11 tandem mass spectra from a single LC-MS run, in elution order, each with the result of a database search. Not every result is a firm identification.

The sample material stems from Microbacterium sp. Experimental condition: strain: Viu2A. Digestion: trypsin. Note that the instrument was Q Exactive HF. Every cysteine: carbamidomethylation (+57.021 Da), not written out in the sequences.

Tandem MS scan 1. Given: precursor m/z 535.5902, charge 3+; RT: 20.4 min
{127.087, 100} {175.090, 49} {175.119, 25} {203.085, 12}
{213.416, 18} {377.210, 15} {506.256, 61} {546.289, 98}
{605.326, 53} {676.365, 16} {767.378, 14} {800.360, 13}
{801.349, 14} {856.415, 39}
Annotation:
175.12: y1 +R
377.21: y3 +TT
506.26: y4 +E
605.33: y5 +V
676.37: y6 +A
800.36: b7
Possible sequences:
  EAREEANEAVETTR	90%
Precursor mass error: +3.1 ppm
Share of listed intensity explained: 35%
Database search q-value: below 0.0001

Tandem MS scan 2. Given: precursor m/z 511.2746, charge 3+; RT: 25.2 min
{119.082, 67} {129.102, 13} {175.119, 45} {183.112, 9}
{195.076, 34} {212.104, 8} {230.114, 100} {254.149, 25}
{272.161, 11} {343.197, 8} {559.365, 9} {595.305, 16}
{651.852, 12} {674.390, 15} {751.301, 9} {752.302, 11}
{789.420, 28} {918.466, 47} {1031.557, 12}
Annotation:
175.12: y1 +R
559.37: y4 +QKK
674.39: y5 +D
789.42: y6 +D
918.47: y7 +E
1031.56: y8 +L
595.31: y10++ +SA
651.85: y11++ +L
230.11: b2 +TQ
343.20: b3 +L
212.10: b2-H2O
254.15: int(LSA-H2O)
272.16: int(LSA)
Possible sequences:
  TQLSALEDDQKKR	99%
Precursor mass error: +1.2 ppm
Share of listed intensity explained: 70%
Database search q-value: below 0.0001

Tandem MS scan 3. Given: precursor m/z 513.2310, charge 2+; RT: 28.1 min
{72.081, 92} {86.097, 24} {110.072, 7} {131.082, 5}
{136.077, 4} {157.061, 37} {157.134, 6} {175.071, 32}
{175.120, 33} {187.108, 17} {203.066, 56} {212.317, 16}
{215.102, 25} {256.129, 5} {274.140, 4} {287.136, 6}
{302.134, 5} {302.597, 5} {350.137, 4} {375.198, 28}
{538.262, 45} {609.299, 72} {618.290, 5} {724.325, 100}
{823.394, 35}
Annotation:
175.12: y1 +R
375.20: y3 +AE
538.26: y4 +Y
609.30: y5 +A
724.33: y6 +D
823.39: y7 +V
203.07: b2 +SD
302.13: b3 +V
287.14: y2-NH3
175.07: a2
274.14: a3
187.11: int(DV-CO)
215.10: int(DV)
350.14: int(DAY)
72.08: Imm-V
136.08: Imm-Y
Possible sequences:
  SDVDAYAER	99%
Precursor mass error: +1.3 ppm
Share of listed intensity explained: 84%
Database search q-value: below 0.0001

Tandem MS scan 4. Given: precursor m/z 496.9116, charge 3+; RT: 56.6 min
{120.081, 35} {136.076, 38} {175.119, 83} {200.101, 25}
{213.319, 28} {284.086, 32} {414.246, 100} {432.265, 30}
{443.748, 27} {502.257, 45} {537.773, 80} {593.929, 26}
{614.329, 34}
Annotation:
175.12: y1 +R
432.27: y3 +TR
502.26: y8++
537.77: y9++ +A
284.09: b3-H2O
200.10: int(AQ)
Possible sequences:
  EGDLAQAWADTRR	90%
Precursor mass error: +0.8 ppm
Share of listed intensity explained: 51%
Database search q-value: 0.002

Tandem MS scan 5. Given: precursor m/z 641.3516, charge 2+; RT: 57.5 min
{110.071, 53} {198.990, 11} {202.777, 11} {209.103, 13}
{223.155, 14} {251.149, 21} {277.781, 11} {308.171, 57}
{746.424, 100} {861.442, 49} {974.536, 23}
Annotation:
746.42: y6
861.44: y7 +D
974.54: y8 +L
308.17: b3 +VAH
209.10: int(AH)
223.16: int(HL-CO)
251.15: int(HL)
110.07: Imm-H
Possible sequences:
  VAHLDPVFVER	90%
Precursor mass error: +0.7 ppm
Share of listed intensity explained: 91%
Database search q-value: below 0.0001

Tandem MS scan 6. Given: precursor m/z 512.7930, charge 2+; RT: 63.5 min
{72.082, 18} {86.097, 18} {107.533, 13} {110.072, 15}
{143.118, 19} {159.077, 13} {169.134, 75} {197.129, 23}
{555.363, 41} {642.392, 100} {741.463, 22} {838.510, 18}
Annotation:
555.36: y5
642.39: y6 +S
741.46: y7 +V
838.51: y8 +P
159.08: a2
169.13: int(PV-CO)
197.13: int(PV)
72.08: Imm-V
86.10: Imm-L/I
Possible sequences:
  DAPVSPLGIR	90%
Precursor mass error: +0.1 ppm
Share of listed intensity explained: 87%
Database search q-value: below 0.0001

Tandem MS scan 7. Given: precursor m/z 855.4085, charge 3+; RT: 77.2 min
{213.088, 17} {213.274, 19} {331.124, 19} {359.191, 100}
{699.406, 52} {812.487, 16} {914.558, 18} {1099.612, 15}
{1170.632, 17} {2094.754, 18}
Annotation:
359.19: y3 +PDK
699.41: y7
812.49: y8 +I
1099.61: y11 +DAT
1170.63: y12 +A
331.12: b4
213.09: int(PD)
Possible sequences:
  GGDTGSGSGDEAKGFAADATIGVALPDK	60%
  none of these	40%

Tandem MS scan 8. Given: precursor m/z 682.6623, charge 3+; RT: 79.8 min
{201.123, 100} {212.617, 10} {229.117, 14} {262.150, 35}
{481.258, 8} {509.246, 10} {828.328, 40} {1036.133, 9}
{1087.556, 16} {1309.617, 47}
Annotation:
262.15: y2 +SR
828.33: y7
1309.62: y12
229.12: b2 +DL
1087.56: b11-H2O
201.12: a2
Possible sequences:
  DLTAAQHPVATLFGCSDSR	60%
  none of these	40%

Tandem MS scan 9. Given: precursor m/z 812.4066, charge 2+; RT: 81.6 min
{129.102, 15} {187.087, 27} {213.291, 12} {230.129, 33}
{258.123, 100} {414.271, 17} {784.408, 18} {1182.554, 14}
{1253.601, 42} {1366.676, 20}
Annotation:
1182.55: y10
1253.60: y11 +A
1366.68: y12 +L
258.12: b2 +AW
129.10: y1-H2O
230.13: a2
Possible sequences:
  AWLADSDYNQVTLK	60%
  none of these	40%

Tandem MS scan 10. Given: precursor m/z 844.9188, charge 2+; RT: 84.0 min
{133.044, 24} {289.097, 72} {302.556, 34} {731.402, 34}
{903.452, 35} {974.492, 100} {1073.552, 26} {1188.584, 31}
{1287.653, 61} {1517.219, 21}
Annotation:
731.40: y7
903.45: y9 +GD
974.49: y10 +A
1073.55: y11 +V
1188.58: y12 +D
1287.65: y13 +V
289.10: b3 +AGC
133.04: Imm-C(cam)
Possible sequences:
  AGCIVDVAGDGLSAVER	90%
Precursor mass error: +1.8 ppm
Share of listed intensity explained: 87%
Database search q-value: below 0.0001

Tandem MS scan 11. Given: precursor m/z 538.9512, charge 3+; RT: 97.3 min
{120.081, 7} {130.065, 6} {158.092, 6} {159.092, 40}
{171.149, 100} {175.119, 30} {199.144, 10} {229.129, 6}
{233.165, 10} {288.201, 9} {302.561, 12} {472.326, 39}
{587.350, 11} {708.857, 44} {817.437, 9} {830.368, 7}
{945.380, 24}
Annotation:
175.12: y1 +R
472.33: y4 +LLA
587.35: y5 +D
708.86: y11++
199.14: b2 +VV
158.09: y1-NH3
229.13: y2-NH3
171.15: a2
159.09: Imm-W
Possible sequences:
  VVWGREWDDLLAR	90%
Precursor mass error: +0.2 ppm
Share of listed intensity explained: 77%
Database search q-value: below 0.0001